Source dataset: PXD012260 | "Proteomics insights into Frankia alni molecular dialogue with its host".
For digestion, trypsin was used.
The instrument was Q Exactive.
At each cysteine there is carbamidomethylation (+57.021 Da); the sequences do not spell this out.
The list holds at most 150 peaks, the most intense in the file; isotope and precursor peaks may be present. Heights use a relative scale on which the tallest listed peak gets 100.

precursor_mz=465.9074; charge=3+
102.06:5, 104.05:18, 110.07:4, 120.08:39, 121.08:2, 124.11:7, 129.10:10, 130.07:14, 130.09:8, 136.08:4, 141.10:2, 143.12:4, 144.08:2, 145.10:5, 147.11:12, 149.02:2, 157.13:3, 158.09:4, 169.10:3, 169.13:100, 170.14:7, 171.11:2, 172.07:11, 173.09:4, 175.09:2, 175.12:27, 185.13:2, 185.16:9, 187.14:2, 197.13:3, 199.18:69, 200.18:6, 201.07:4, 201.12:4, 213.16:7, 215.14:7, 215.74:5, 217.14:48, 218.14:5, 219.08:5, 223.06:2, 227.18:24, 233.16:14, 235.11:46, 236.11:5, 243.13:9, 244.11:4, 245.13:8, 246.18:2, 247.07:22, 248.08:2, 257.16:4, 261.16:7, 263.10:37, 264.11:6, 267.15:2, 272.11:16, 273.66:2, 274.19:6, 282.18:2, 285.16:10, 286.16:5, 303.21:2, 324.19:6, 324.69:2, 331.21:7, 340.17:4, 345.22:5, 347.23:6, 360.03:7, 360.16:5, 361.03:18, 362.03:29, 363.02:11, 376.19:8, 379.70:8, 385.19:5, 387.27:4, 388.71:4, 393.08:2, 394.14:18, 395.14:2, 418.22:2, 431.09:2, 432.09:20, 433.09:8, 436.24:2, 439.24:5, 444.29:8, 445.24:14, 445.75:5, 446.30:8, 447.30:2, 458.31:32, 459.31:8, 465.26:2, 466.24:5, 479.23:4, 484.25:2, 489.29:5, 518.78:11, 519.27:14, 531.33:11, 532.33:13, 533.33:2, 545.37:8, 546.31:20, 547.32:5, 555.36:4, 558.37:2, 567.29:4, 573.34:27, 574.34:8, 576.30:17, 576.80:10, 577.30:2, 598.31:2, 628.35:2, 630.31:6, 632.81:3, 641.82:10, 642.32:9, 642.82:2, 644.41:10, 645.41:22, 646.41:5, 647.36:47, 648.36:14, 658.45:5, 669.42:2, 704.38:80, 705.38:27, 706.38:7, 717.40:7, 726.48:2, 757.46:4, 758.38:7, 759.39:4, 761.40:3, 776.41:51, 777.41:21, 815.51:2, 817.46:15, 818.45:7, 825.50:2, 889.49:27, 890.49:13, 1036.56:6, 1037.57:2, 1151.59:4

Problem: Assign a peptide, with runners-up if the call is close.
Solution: LMDFLETGWRK, probability 99%

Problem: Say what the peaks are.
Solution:
m/z 102.06: E immonium
m/z 104.05: M immonium
m/z 120.08: F immonium
m/z 121.08: F immonium M+1
m/z 129.10: y1-H2O
m/z 130.09: y1-NH3
m/z 147.11: y1
m/z 217.14: a2
m/z 218.14: a2 M+1
m/z 245.13: b2
m/z 273.66: y4++
m/z 303.21: y2
m/z 324.19: y5++
m/z 324.69: y5++ M+1
m/z 360.16: b3
m/z 376.19: internal DFL
m/z 379.70: y6-H2O++
m/z 388.71: y6++
m/z 394.14: internal MDF
m/z 395.14: internal MDF M+1
m/z 436.24: y7-H2O++
m/z 445.24: y7++
m/z 445.75: y7++ M+1
m/z 489.29: y3
m/z 518.78: y8++
m/z 546.31: y4
m/z 547.32: y4 M+1
m/z 567.29: y9-H2O++
m/z 576.30: y9++
m/z 576.80: y9++ M+1
m/z 577.30: y9++ M+2
m/z 632.81: y10-H2O++
m/z 641.82: y10++
m/z 642.32: y10++ M+1
m/z 642.82: y10++ M+2
m/z 647.36: y5
m/z 776.41: y6
m/z 777.41: y6 M+1
m/z 889.49: y7
m/z 890.49: y7 M+1
m/z 1036.56: y8
m/z 1037.57: y8 M+1
m/z 1151.59: y9

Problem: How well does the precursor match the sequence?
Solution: Expected m/z 465.9078; deviation -0.9 ppm.

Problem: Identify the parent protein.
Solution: Trehalase (FRAAL4527, Q0RH64), residues 392 to 402.